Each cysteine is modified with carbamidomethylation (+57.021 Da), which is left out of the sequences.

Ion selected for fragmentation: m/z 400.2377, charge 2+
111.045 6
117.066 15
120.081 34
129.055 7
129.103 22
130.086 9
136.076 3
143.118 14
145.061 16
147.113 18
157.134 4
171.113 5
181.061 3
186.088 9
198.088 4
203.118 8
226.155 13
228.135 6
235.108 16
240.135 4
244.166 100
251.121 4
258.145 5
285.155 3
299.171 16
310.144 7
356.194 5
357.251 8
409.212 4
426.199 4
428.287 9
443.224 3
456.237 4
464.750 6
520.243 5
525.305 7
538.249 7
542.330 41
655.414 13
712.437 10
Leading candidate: SGINALPK - high
Elemental formula: C35H62N10O11; Theoretical neutral mass: 798.4600 Da; Mass error: +1.1 ppm; Cleavages seen: 7 of 7; From protein: Amino ABC transporter, permease, 3-TM region, His/Glu/Gln/Arg/opine family domain protein (C7S16_2118, A0AAW9D0D8); Taxon: Burkholderia thailandensis; Precursor neutral mass: 798.461 Da; Residues the ladder does not order: none
Peak identities:
ion	m/z
a2	117.066
y1-18	129.103
y1-17	130.086
int GI-28	143.118
b2	145.061
y1	147.113
int GI	171.113
int NA	186.088
y2-18	226.155
int IN	228.135
b3-18	240.135
y2	244.166
b3	258.145
int GIN	285.155
int INA	299.171
int GINA	356.194
y3	357.251
b5-17	426.199
y4	428.287
b5	443.224
y5-17	525.305
y5	542.330
y6	655.414
y7	712.437

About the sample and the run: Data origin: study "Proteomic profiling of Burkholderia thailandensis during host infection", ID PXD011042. The study's record names Homo sapiens and Burkholderia thailandensis. Sample conditions: extract: total lysate (input); fraction: gel band 9. Proteolysis: trypsin. Data were collected on Q Exactive.